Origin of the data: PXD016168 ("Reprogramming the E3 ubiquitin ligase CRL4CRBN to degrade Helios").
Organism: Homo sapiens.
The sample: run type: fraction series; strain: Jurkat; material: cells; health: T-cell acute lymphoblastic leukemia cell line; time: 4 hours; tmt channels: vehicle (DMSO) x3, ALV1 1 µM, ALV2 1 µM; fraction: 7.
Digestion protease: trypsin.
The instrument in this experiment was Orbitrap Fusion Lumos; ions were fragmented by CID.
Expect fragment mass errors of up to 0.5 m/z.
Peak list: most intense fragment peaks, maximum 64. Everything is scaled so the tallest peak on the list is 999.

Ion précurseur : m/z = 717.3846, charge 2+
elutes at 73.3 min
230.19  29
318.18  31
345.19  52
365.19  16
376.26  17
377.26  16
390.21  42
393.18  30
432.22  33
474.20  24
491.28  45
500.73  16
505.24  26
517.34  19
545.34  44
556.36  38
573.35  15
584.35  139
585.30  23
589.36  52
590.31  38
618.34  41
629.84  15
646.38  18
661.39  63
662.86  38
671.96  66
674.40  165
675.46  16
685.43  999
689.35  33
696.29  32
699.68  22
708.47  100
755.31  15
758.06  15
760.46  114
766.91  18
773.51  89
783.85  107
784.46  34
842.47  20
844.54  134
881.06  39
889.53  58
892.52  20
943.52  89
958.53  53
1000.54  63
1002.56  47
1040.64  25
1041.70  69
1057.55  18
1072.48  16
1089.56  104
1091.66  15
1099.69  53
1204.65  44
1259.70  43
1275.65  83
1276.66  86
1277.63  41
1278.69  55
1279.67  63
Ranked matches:
#1 (+229.16)-DSLEVAVGVC(+57.02)R, probability 99%
Error: -0.0 ppm | Share of listed intensity explained: 35% | Bond coverage: 10 of 10 | Protein match: E3 ubiquitin-protein ligase TRIM4 (TRIM4, Q9C037) | Location: 388-398 | Species: Homo sapiens | Neutral mass: 1432.755 Da
Fragment matches:
y2-NH3 318.18
b1 345.19
b2 432.22
y4-NH3 474.20
y4 491.28
a3 517.34
b3 545.34
y6 661.39
b4 674.40
b4 13C 675.46
p-H2O^2 708.47
y7 760.46
b5 773.51
b6 844.54
y8 889.53
b7 943.52
b8 1000.54
y9 1002.56
y10 1089.56
b9 1099.69
b10 1259.70